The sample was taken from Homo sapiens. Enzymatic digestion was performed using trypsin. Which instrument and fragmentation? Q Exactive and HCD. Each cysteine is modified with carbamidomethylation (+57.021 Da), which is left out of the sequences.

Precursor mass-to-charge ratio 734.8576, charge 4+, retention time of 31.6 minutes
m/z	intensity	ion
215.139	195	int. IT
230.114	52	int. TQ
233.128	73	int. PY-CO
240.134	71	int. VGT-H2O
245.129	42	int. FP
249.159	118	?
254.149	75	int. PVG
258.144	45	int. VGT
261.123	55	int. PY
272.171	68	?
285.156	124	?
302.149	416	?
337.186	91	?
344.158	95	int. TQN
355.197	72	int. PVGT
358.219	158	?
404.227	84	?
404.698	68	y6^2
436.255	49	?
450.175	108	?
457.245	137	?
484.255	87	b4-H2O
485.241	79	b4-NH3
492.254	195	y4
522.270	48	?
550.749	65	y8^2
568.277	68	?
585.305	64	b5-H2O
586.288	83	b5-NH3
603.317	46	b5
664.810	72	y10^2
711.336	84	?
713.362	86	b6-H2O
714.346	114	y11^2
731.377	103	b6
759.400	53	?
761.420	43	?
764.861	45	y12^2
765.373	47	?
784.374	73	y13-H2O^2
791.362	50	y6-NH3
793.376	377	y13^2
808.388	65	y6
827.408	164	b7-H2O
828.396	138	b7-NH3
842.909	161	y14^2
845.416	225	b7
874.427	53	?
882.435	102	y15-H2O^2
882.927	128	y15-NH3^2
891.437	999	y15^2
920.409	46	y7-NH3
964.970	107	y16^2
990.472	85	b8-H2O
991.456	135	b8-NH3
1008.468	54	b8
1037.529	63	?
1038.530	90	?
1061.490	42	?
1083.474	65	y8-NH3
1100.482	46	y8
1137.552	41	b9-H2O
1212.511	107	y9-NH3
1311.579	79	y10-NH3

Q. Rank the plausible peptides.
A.
1) QPYITQNYFPVGTVVEYECRPGYR (high, 99%)

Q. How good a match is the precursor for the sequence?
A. The theoretical value, m/z 734.8564, yields a relative error of +1.7 ppm.

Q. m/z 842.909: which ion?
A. The peak at m/z 842.909 is assigned to y14^2, which represents the last 14 residues (VGTVVEYECRPGYR), charge 2+.

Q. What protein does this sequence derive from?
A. Complement decay-accelerating factor (CD55, P08174), residues 111 to 134.

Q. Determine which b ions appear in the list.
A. b5, b6, b7 and b8.